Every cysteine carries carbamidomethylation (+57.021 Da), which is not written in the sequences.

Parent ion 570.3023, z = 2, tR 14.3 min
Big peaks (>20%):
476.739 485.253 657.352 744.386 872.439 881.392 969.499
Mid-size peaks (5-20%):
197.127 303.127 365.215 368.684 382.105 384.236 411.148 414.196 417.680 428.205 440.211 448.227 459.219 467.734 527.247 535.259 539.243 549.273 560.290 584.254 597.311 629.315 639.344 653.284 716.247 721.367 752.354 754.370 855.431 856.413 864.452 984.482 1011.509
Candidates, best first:
#1 AVPQSPENVAK: 90%
Mods: none; Molecular formula: C49H82N14O17; Theoretical neutral mass: 1138.5982 Da; Matched intensity: 50%; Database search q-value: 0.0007; Protein: Intermembrane lipid transfer protein VPS13C (VPS13C, Q709C8); Taxon: Homo sapiens; Precursor neutral mass: 1138.590 Da; Residues whose order the peaks leave open: A1-V2, P6-K11
What each peak is: 485.253 -> y(9)++, 969.499 -> y(9)+, 744.386 -> y(7)+, 657.352 -> y(6)+, 476.739 -> y(9)-NH3++, 872.439 -> y(8)+, 653.284 -> int PQSPEN, 440.211 -> int PENV, 414.196 -> int ENVA, 639.344 -> y(6)-H2O+, 539.243 -> int PQSPE, 197.127 -> int VP

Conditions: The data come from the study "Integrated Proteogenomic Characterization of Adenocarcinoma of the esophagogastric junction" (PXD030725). The biological source of the sample is Homo sapiens. The sample: material: esophagogastric junction tissue. Proteins were cut into peptides with trypsin. Spectrometer: autoflex.